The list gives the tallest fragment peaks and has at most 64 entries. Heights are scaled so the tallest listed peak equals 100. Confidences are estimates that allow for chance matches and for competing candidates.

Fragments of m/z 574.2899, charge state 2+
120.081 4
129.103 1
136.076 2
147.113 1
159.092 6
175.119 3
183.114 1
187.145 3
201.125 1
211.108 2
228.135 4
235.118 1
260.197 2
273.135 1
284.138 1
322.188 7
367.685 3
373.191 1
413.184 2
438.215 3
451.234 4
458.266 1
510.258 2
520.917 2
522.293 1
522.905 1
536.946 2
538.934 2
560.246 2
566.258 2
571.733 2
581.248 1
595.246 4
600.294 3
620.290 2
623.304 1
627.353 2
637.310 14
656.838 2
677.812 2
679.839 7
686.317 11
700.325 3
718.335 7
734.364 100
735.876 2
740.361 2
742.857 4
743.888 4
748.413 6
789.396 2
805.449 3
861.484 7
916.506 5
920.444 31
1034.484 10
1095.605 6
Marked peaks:
175.12 → y1
322.19 → y2
451.23 → y3
637.31 → y4
734.36 → y5
367.69 → y5++
920.44 → y6
1034.48 → y7
228.14 → b2
620.29 → y4-NH3
211.11 → b2-NH3
284.14 → int WP
413.18 → int PWE
120.08 → Imm-F
159.09 → Imm-W
Peptide: LNWPWEFR
P(correct): 99%
Molecular formula: C57H74N14O12
Monoisotopic mass: 1146.5611 Da
Precursor mass error: +3.6 ppm
Cleavages seen: 7 of 7
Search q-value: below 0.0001
Protein match: Bacterial alpha-2-macroglobulin MG10 domain-containing protein (BN1205_038390, B9QNR2)
Location: 954-961
Protein's organism: Toxoplasma gondii
Order not fixed by the main ion series: none

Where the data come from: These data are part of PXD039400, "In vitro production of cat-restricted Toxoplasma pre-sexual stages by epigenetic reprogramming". Species listed for the study: Homo sapiens and Toxoplasma gondii RH. Conditions of this sample: strain: RH AP2XII-1 mAID / AP2XI-2 mAID; material: infected human foreskin fibroblast cells; genotype: AP2XII-1 and AP2XI-2 conditional double knockdown (auxin-inducible degron); treatment: indole-3-acetic acid (AP2 depletion); time: 48 h; medium: DMEM with 10% fetal bovine serum. Proteins were proteolysed with trypsin. MS instrument: Q Exactive HF.